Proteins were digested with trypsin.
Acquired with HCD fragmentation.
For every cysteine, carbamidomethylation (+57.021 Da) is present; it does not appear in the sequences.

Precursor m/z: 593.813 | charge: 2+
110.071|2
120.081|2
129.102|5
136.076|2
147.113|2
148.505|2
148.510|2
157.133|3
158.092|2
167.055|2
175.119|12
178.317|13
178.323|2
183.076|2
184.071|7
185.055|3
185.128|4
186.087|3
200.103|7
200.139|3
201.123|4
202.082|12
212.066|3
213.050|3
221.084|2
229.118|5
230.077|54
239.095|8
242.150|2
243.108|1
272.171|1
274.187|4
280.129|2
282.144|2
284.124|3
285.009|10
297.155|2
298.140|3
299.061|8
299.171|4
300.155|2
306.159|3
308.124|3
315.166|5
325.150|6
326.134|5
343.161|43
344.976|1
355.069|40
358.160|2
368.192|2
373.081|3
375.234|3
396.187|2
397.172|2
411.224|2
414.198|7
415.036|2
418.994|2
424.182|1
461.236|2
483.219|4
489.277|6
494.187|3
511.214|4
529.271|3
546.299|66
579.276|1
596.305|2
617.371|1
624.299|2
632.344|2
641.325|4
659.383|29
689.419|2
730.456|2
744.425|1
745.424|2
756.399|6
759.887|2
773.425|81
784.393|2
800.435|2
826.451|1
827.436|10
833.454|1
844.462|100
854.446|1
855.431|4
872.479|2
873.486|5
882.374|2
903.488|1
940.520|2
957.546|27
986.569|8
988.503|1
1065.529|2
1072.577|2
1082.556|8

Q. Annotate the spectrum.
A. 175.119 (y1) | 274.187 (y2) | 375.234 (y3) | 489.277 (y4) | 546.299 (y5) | 659.383 (y6) | 773.425 (y7) | 844.462 (y8) | 957.546 (y9) | 1072.577 (y10) | 230.077 (b2) | 343.161 (b3) | 414.198 (b4) | 641.325 (b6) | 158.092 (y1-NH3) | 529.271 (y5-NH3) | 756.399 (y7-NH3) | 826.451 (y8-H2O) | 827.436 (y8-NH3) | 940.520 (y9-NH3) | 212.066 (b2-H2O) | 213.050 (b2-NH3) | 325.150 (b3-H2O) | 326.134 (b3-NH3) | 396.187 (b4-H2O) | 397.172 (b4-NH3) | 511.214 (b5-NH3) | 624.299 (b6-NH3) | 202.082 (a2) | 315.166 (a3) | 157.133 (int. LA-CO) | 185.128 (int. LA) | 186.087 (int. AN) | 201.123 (int. TV) | 229.118 (int. DL) | 299.171 (int. LAN) | 300.155 (int. DLA)

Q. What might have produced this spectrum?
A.
* NDLANLGNTVR, 99%

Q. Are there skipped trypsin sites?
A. Zero missed sites.

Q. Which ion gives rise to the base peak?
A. Ion y8 is the peak at m/z 844.462: the last 8 residues (ANLGNTVR), charge 1+.